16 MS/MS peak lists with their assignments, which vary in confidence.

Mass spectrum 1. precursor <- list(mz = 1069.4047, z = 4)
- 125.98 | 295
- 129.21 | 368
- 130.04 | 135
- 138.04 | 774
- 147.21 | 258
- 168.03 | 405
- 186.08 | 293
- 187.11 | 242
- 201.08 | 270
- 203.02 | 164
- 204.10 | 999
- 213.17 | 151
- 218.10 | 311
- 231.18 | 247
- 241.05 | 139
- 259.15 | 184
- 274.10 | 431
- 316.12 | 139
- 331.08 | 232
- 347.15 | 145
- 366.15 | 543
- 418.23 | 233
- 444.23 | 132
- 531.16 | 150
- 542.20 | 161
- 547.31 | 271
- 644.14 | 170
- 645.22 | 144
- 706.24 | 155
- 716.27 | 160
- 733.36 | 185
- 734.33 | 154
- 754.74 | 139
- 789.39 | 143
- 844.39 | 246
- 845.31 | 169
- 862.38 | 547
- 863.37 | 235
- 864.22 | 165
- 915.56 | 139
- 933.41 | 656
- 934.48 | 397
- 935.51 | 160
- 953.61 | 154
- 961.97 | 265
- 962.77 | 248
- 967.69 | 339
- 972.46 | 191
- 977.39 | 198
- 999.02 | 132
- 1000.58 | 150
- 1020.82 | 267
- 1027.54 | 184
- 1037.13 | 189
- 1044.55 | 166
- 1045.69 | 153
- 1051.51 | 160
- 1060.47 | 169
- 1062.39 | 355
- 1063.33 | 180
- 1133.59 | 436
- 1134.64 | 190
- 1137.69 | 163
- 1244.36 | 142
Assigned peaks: none made
Candidates: unidentified

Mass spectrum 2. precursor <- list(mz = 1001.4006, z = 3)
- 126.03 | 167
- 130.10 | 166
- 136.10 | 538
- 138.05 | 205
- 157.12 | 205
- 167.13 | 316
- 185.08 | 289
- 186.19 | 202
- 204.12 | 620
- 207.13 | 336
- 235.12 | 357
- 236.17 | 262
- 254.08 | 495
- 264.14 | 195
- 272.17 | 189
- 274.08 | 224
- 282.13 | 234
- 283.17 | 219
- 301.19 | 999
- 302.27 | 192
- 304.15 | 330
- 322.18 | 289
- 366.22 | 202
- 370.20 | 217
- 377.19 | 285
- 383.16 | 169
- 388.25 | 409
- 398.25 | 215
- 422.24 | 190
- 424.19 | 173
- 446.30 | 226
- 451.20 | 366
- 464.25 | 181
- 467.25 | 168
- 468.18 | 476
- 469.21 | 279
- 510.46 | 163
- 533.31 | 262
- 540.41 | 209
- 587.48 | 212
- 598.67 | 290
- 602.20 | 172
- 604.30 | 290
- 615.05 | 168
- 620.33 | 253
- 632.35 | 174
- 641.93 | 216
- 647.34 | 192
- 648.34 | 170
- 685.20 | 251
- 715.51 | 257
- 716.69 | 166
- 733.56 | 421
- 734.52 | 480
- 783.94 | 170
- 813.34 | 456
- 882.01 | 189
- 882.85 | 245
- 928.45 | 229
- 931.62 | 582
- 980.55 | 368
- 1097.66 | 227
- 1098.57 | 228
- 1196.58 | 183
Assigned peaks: 301.19 y3; 204.12 y2; 931.62 y17(2+); 136.10 immonium Y; 734.52 y13(2+); 468.18 y4; 813.34 y7; 235.12 b2; 207.13 a2; 304.15 b3-H2O; 604.30 a5; 322.18 b3; 882.85 y16(2+); 370.20 y4-H3PO4; 641.93 y12-H3PO4(2+); 647.34 y11(2+); 632.35 b5; 467.25 b4-H2O; 130.10 y1-NH3
Candidates:
#1 AYSYFASSS[Phospho]PPLSPSSPS[Phospho]ESPTFS[Phospho]PGK, uncertain, 40%
#2 AYSYFAS[Phospho]SSPPLSPSSPS[Phospho]ESPTFS[Phospho]PGK, outside chance, 15%
#3 AYSYFASS[Phospho]SPPLSPSSPS[Phospho]ESPTFS[Phospho]PGK, outside chance, 15%
#4 AYSYFASSSPPLS[Phospho]PSSPS[Phospho]ESPTFS[Phospho]PGK, outside chance, 15%

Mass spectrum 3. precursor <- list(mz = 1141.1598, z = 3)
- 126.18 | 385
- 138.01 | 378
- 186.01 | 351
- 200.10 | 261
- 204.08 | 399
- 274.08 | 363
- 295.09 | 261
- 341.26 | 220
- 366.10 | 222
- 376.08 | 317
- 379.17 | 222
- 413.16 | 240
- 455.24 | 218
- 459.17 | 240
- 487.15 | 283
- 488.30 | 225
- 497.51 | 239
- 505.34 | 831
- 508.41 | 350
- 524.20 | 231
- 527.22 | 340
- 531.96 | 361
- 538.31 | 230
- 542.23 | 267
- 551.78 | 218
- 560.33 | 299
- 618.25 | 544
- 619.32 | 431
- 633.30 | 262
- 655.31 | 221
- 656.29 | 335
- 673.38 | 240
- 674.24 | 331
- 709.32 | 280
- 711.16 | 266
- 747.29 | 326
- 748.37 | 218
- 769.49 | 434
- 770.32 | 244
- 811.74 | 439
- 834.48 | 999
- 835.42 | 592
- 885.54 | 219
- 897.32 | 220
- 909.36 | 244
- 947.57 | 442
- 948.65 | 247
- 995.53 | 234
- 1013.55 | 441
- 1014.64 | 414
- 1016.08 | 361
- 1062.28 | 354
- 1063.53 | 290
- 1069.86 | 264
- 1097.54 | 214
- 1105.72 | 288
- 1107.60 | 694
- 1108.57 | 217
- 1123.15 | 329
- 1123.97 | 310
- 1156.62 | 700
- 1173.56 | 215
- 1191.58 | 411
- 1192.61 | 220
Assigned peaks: none made
Candidates: none found

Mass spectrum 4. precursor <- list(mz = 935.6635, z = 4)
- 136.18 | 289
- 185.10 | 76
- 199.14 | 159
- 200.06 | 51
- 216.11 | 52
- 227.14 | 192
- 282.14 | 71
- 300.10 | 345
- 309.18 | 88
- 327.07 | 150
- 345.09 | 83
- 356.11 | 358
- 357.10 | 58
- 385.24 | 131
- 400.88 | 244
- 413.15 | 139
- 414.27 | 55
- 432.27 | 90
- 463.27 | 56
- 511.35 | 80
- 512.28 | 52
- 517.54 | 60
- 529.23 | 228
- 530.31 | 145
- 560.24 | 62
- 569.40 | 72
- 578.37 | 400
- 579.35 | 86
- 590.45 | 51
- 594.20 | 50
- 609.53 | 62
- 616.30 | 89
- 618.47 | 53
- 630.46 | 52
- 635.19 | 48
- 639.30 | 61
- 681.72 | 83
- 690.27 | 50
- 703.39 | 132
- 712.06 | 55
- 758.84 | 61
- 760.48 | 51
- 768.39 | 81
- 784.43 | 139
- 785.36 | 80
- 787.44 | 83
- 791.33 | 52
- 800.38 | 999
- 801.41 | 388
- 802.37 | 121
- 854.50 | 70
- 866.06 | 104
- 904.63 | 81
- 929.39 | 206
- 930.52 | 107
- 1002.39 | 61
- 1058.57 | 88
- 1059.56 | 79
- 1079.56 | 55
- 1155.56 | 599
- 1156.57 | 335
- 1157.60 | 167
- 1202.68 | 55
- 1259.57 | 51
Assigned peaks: 800.38 y7; 1155.56 y10; 578.37 y10(2+); 801.41 y7 isotope; 1156.57 y10 isotope; 136.18 immonium Y; 400.88 y7(2+); 529.23 y4; 929.39 y8; 199.14 b2-H2O; 327.07 b3-H2O; 784.43 y14(2+); 703.39 y6; 930.52 y8 isotope; 866.06 y15(2+); 432.27 y3; 616.30 y5; 1058.57 y9; 345.09 b3; 511.35 y4-H2O or b5-H3PO4; 1002.39 b9; 1259.57 b12
Candidates:
#1 ESQPS[Phospho]PPAQEAGYSTLAQSYPSDLPEEPSSPQER, favoured, 75%
#2 ES[Phospho]QPSPPAQEAGYSTLAQSYPSDLPEEPSSPQER, outside chance, 10%
#3 none of these, outside chance, 15%

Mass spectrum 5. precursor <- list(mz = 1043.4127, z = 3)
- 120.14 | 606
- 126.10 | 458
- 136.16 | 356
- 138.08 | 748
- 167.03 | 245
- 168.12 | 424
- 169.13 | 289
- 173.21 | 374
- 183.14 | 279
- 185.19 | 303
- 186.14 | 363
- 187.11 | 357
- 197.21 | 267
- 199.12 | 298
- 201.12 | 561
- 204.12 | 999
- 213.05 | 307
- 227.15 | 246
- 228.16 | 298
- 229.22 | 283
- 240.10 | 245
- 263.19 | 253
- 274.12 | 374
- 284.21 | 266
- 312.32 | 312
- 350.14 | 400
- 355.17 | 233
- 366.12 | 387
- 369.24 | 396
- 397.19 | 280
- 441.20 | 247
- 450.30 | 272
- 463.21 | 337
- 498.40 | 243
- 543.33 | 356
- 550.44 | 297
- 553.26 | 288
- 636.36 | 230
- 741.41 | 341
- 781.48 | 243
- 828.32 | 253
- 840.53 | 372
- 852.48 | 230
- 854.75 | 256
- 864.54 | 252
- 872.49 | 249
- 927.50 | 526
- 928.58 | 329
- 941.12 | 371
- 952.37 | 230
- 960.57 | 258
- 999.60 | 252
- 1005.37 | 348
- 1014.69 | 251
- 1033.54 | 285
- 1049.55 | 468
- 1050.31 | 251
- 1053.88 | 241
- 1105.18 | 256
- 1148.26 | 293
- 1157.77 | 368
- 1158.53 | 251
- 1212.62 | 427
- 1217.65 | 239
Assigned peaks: none made
Candidates: no peptide assigned

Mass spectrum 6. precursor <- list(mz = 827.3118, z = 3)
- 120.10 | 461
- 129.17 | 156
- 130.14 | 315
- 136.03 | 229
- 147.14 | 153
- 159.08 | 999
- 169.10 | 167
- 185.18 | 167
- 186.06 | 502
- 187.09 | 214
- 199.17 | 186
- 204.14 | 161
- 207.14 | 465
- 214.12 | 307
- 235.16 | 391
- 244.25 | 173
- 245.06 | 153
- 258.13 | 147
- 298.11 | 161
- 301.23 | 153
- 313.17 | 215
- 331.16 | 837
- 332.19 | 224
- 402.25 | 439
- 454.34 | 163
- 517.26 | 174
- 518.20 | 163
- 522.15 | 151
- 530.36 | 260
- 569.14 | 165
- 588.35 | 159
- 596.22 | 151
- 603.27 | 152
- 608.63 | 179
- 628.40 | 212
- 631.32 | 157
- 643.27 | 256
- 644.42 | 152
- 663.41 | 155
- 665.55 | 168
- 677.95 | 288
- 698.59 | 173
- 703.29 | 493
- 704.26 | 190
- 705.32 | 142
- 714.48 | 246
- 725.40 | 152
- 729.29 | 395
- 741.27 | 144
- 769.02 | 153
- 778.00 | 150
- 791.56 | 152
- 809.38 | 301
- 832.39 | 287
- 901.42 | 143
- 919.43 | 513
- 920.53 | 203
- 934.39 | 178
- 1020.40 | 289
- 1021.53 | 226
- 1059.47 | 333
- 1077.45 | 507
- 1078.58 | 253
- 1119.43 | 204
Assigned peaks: none made
Candidates: none found

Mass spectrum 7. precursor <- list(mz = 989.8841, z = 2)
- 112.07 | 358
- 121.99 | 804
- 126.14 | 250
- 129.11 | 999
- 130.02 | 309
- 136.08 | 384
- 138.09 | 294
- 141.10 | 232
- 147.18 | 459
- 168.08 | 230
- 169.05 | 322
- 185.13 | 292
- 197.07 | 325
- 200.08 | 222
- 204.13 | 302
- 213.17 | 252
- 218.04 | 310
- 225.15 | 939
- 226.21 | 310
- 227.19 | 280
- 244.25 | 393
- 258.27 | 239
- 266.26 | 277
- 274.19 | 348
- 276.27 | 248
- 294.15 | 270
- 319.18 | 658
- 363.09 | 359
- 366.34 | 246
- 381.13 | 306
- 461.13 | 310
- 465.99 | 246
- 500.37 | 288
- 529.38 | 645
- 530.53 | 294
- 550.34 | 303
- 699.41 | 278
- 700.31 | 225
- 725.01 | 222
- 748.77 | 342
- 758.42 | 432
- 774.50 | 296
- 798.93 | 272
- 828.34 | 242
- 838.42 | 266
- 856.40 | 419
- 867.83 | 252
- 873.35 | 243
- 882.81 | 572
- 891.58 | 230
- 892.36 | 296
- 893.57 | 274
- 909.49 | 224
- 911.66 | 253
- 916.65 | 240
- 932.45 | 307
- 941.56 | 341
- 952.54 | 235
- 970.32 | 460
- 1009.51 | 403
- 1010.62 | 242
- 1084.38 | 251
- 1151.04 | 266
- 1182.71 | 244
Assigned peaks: 129.11 y1-H2O; 225.15 b2; 319.18 y3; 529.38 y5; 970.32 b8; 147.18 y1; 758.42 b7-H3PO4; 856.40 b7; 1009.51 y9; 197.07 a2; 461.13 b4-H3PO4; 774.50 b13(2+); 530.53 y5 isotope; 699.41 y7-H3PO4; 294.15 b3-H3PO4; 838.42 b7-H2O; 911.66 y9-H3PO4; 1084.38 b10-H3PO4; 1010.62 y9 isotope; 828.34 a7
Candidates:
#1 SHS[Phospho]S[Phospho]PSLNPDTS[Phospho]PITAK, uncertain, 55%
#2 SHSS[Phospho]PS[Phospho]LNPDTS[Phospho]PITAK, outside chance, 20%
#3 SHS[Phospho]SPS[Phospho]LNPDTS[Phospho]PITAK, outside chance, 15%
#4 SHS[Phospho]S[Phospho]PSLNPDT[Phospho]SPITAK, outside chance, 5%

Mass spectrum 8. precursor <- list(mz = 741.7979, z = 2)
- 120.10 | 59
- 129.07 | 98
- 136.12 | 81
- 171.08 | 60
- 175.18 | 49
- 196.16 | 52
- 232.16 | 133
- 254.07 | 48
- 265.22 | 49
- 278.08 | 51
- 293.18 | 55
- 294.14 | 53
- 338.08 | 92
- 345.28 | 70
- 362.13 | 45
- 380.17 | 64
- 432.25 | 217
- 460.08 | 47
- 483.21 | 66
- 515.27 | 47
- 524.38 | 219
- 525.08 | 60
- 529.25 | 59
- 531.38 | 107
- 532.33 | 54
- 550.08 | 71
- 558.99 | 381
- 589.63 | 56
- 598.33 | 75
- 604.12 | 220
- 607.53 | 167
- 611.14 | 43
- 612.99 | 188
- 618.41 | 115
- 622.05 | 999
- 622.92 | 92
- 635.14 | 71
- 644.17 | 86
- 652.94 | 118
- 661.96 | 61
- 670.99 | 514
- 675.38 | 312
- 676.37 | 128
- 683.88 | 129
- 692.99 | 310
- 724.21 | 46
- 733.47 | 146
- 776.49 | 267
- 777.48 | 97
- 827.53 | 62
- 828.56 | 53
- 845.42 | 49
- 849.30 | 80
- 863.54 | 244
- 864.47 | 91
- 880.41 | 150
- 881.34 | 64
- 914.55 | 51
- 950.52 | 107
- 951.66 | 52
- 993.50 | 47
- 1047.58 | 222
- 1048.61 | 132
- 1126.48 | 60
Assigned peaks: 558.99 y12-H3PO4(2+); 675.38 y7; 692.99 precursor-H3PO4(2+); 776.49 y8; 863.54 y9; 1047.58 y11; 524.38 y11(2+); 432.25 y4; 232.16 y2; 1048.61 y11 isotope; 676.37 y7 isotope; 618.41 y6; 531.38 y5; 950.52 y10; 777.48 y8 isotope; 338.08 b3-H3PO4; 864.47 y9 isotope; 345.28 y3; 171.08 b2-H3PO4; 951.66 y10 isotope; 845.42 y9-H2O; 175.18 y1
Candidates:
#1 TS[Phospho]S[Phospho]PSSTGSVSLGR, uncertain, 55%
#2 T[Phospho]SS[Phospho]PSSTGSVSLGR, uncertain, 40%

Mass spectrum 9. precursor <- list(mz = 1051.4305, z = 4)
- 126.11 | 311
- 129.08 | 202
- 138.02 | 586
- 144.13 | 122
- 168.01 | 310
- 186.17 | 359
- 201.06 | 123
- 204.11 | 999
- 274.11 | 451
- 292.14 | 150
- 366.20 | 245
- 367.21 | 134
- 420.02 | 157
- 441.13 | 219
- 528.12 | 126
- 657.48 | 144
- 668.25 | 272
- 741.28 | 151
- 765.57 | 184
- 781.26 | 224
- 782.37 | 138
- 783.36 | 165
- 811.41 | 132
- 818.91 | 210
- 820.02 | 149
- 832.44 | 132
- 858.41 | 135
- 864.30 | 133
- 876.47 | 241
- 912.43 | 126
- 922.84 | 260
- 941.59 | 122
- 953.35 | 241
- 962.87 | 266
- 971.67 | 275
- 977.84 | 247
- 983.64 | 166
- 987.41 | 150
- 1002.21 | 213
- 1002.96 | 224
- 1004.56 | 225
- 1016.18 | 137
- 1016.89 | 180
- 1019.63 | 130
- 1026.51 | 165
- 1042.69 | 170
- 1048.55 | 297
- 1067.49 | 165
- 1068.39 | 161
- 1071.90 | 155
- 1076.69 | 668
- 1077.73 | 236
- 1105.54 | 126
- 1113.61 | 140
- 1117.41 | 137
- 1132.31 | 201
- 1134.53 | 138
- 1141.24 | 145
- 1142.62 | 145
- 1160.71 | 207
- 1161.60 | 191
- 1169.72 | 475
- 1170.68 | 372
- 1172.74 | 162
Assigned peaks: none made
Candidates: no peptide assigned

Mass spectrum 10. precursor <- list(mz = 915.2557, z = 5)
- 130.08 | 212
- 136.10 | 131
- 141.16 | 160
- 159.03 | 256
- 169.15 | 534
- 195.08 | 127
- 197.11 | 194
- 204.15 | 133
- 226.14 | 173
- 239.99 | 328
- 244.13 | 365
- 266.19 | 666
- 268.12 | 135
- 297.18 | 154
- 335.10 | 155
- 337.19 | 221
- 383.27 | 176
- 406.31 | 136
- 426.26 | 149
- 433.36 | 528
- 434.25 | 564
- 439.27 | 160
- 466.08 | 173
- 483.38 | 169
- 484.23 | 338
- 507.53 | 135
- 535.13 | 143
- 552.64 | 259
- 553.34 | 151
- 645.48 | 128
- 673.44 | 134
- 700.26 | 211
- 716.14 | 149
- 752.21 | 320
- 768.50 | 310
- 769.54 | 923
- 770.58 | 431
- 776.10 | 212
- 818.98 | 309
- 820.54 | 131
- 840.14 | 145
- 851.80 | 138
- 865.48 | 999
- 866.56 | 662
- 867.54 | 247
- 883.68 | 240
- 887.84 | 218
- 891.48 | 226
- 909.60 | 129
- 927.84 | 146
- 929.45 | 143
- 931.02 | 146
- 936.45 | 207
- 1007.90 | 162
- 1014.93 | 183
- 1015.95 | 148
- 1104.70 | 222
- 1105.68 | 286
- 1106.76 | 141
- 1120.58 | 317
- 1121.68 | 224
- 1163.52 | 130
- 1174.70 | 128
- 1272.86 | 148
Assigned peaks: none made
Candidates: unassigned

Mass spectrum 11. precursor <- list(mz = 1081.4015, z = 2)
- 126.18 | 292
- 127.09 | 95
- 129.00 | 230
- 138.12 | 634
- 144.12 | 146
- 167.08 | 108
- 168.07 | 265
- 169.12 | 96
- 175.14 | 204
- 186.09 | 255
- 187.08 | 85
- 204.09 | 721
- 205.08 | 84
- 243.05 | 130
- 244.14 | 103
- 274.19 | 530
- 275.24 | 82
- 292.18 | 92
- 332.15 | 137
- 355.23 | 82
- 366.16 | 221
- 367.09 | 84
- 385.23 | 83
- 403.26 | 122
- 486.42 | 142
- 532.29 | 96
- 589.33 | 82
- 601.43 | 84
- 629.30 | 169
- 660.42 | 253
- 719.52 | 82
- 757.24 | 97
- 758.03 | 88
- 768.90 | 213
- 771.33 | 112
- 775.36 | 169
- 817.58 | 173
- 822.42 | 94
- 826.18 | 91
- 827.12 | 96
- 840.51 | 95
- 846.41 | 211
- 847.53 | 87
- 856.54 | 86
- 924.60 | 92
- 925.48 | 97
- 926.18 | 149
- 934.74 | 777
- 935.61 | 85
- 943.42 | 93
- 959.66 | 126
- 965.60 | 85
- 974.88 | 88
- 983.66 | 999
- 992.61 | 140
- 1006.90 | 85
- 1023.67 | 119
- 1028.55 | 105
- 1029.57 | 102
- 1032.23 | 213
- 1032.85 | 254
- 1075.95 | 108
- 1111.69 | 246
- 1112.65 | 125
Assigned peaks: 274.19 y2; 660.42 y5; 846.41 y7; 175.14 y1; 775.36 y6; 629.30 b6-H3PO4; 332.15 b3; 403.26 y3; 1028.55 y9-H3PO4; 532.29 y4; 847.53 y7 isotope; 385.23 y3-H2O
Candidates:
#1 TDDVS[Phospho]EKT[Phospho]S[Phospho]LADQEEVR, favoured, 75%
#2 T[Phospho]DDVSEKT[Phospho]S[Phospho]LADQEEVR, outside chance, 10%
#3 T[Phospho]DDVS[Phospho]EKTS[Phospho]LADQEEVR, outside chance, 10%

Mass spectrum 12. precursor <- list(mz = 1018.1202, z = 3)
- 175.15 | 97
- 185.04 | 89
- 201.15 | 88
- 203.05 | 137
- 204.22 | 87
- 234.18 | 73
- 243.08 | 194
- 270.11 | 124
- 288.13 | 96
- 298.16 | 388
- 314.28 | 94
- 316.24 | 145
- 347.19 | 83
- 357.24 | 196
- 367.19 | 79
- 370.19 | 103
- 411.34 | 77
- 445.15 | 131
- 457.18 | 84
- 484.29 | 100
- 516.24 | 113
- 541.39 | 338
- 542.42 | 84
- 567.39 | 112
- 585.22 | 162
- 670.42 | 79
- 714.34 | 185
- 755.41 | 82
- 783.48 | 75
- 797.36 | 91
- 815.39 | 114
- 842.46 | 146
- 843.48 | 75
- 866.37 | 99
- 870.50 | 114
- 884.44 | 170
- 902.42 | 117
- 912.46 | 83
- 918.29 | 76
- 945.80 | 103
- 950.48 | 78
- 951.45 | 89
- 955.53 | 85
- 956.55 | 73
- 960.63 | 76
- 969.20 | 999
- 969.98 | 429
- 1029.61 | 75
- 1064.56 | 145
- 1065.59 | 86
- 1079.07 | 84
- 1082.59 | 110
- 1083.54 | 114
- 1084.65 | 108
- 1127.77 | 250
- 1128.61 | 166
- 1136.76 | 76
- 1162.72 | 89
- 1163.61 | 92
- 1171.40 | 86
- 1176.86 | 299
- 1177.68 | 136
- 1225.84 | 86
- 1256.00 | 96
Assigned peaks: 298.16 b3-H2O; 541.39 y5; 1176.86 y21-H3PO4(2+) or y20(2+); 1127.77 y19(2+); 357.24 y3; 884.44 a9; 585.22 b6-H2O; 316.24 b3; 1064.56 y10-H3PO4; 203.05 b2; 445.15 b4; 516.24 b5; 945.80 b17(2+) or b18-H3PO4(2+); 484.29 y9-H3PO4(2+); 175.15 a2; 288.13 a3; 185.04 b2-H2O; 1225.84 y21(2+); 542.42 y5 isotope; 912.46 b9; 670.42 y6; 950.48 y8; 918.29 y25-H3PO4(3+); 783.48 y7
Candidates:
#1 DSLEASPVLEDNSSHKT[Phospho]PDS[Phospho]LEPSPLK, outside chance, 25%
#2 DSLEASPVLEDNSS[Phospho]HKT[Phospho]PDSLEPSPLK, outside chance, 20%
#3 DSLEASPVLEDNS[Phospho]SHKT[Phospho]PDSLEPSPLK, outside chance, 20%
#4 DSLEAS[Phospho]PVLEDNSSHKT[Phospho]PDSLEPSPLK, outside chance, 10%
#5 none of these, outside chance, 25%

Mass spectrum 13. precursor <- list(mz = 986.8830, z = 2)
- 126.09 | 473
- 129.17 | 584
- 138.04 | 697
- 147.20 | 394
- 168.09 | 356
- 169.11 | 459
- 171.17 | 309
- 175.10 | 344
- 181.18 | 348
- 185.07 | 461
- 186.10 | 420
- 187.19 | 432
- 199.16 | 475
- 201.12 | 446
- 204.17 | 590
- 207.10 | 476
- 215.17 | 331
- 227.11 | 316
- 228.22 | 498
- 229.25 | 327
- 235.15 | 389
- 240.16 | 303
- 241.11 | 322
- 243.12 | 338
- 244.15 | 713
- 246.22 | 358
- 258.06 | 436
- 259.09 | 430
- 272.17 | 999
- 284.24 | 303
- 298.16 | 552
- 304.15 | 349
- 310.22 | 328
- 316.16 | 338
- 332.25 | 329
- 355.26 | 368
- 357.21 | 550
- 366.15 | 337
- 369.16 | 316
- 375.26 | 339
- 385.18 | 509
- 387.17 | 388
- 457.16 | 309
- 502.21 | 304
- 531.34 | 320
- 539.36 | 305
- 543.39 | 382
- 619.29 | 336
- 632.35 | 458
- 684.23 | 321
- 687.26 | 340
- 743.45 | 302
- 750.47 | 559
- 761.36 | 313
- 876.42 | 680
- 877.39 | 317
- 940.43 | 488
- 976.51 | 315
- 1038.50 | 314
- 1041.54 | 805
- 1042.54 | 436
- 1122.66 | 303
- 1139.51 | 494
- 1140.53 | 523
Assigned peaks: none made
Candidates: unassigned

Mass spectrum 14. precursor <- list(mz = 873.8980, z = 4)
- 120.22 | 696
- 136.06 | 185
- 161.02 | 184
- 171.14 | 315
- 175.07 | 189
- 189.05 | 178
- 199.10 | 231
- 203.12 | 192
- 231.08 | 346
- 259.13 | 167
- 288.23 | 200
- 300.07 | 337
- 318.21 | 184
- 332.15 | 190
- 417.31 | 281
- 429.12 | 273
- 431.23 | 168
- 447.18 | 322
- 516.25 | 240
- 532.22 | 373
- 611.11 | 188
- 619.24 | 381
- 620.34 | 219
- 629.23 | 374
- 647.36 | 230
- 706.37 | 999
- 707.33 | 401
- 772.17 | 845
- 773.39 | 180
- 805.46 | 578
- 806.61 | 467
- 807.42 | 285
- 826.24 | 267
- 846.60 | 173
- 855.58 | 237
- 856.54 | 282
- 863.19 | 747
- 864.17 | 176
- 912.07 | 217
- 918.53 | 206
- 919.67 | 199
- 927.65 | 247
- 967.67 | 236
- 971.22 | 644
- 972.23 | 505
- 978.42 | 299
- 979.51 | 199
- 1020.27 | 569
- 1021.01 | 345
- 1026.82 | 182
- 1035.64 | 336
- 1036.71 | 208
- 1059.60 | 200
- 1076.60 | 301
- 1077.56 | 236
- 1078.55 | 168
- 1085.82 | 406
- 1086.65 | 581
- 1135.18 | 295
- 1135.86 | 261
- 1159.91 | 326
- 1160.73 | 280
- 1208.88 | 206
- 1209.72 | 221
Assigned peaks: 706.37 y6; 772.17 y13(2+); 863.19 y15-H3PO4(2+) or b8; 120.22 immonium F; 971.22 y17-H3PO4(2+); 805.46 y7; 1020.27 y17(2+); 707.33 y6 isotope; 619.24 y5; 532.22 y4; 1035.64 y18-H3PO4(2+); 447.18 b4; 171.14 b2-H2O; 978.42 b9; 1135.18 y19(2+); 417.31 y3; 429.12 b4-H2O; 927.65 y16-H3PO4(2+); 516.25 b5-H2O; 855.58 y14(2+); 647.36 b6; 912.07 y15(2+); 918.53 y8; 288.23 y2; 979.51 b9 isotope; 175.07 y1; 318.21 b3; 161.02 a2; 189.05 b2
Candidates:
#1 STEESLSEDVFTESELS[Phospho]PIREELVSSDELR, secure, 99%

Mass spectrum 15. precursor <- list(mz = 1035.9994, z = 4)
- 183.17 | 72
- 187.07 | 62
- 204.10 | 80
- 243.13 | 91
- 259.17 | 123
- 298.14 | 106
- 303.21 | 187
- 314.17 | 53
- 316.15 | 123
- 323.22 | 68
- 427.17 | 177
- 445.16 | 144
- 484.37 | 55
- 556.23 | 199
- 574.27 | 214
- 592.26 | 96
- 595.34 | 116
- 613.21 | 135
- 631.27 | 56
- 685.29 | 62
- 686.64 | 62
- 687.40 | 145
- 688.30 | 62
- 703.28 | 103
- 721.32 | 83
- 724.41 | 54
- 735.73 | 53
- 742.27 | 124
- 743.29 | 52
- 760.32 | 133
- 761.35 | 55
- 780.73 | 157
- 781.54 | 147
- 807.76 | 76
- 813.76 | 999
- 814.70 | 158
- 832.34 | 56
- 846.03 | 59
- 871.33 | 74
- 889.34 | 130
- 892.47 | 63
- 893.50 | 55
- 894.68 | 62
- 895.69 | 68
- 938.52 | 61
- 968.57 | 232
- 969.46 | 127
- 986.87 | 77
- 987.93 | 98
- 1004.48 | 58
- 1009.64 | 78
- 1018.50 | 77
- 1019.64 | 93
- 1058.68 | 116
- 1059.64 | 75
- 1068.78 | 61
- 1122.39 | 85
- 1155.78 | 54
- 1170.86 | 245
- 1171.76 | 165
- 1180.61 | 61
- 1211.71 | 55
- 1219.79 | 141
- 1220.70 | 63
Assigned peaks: none made
Candidates: no confident match

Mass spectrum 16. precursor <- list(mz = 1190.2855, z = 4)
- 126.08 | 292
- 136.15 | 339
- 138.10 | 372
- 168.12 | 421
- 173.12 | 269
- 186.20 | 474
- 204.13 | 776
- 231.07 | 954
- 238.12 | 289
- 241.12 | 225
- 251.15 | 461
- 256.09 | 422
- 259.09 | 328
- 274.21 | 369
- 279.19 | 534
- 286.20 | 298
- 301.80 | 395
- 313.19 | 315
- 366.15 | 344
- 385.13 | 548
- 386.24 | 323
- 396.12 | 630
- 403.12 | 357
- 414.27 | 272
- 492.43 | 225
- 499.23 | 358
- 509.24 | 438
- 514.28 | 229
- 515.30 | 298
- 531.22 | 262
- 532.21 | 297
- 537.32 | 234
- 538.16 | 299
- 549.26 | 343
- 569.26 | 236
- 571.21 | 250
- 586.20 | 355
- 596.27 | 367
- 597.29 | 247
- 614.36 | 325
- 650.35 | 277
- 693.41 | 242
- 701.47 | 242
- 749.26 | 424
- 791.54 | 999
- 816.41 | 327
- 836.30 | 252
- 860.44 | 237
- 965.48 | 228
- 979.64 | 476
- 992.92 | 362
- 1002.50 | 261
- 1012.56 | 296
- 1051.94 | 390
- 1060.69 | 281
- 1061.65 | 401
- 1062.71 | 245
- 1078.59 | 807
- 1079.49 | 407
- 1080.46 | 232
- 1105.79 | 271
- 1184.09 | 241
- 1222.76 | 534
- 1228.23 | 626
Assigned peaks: none made
Candidates: none found

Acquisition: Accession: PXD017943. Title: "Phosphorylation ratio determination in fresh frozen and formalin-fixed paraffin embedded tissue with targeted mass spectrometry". Sampled organism(s): Homo sapiens. The study tests whether targeted parallel reaction monitoring (PRM) can determine phosphorylation ratios of selected phosphosites (AHNAK, CAMK2D, EIF4B, EGFR) in formalin-fixed paraffin-embedded (FFPE) tissue as well as in fresh frozen (FF) tissue. Normal brain and glioblastoma tissues were processed in parallel as FF and FFPE, with stable isotope labelled peptide spikes and repeated processing and injections to assess reproducibility. Acquisition instrument: Orbitrap Fusion Lumos. Fragments were measured at unit resolution, so match them within 0.5 m/z.